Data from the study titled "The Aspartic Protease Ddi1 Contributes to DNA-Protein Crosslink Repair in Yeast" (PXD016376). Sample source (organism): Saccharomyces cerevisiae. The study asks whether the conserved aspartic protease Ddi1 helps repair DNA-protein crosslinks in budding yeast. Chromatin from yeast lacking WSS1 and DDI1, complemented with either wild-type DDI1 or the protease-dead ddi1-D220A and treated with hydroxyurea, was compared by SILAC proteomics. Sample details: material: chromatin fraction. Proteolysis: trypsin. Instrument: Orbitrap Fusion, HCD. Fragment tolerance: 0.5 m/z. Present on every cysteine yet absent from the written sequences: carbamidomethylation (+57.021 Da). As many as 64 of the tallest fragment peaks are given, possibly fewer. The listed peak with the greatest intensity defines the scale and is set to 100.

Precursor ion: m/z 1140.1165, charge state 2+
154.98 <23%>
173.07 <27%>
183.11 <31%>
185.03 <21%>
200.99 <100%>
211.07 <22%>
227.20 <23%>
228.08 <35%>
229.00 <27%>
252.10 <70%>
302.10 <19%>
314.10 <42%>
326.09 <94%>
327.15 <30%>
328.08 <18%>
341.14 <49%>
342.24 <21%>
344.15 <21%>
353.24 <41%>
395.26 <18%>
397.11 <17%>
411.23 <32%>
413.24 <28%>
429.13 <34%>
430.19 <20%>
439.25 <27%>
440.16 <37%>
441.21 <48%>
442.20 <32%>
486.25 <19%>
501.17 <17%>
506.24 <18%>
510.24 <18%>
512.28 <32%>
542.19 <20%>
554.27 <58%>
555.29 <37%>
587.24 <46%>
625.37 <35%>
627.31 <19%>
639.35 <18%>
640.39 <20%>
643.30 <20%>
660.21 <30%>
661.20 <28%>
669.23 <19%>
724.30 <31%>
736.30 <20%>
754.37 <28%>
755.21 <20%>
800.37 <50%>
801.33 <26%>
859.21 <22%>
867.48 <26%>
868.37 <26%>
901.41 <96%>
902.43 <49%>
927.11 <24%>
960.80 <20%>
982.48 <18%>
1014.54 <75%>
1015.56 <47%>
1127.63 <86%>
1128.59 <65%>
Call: AELDPLDIDAVLLTGGVSFTPK(+8.01), probability 0.99
Mods: a heavy SILAC label on K22 | Theoretical neutral mass: 2278.2188 Da | Intensity explained: 47% | Cleavages seen: 15 of 21 | Protein: Ribosome-associated complex subunit SSZ1 (SSZ1, P38788) | Position in protein: 323-344 | Organism: Saccharomyces cerevisiae | Precursor neutral mass: 2278.218 Da
What each peak is: 154.98 y1+ | 173.07 a2+ | 183.11 b2-H2O+ | 200.99 b2+ | 252.10 y2+ | 314.10 b3+ | 353.24 y3+ | 429.13 b4+ | 587.24 y5+ | 639.35 b6+ | 669.23 y6-NH3+ | 736.30 b7-H2O+ | 754.37 b7+ | 800.37 y8+ | 801.33 y8+ isotope | 867.48 b8+ | 901.41 y9+ | 902.43 y9+ isotope | 982.48 b9+ | 1014.54 y10+ | 1015.56 y10+ isotope | 1127.63 y11+ | 1128.59 y11+ isotope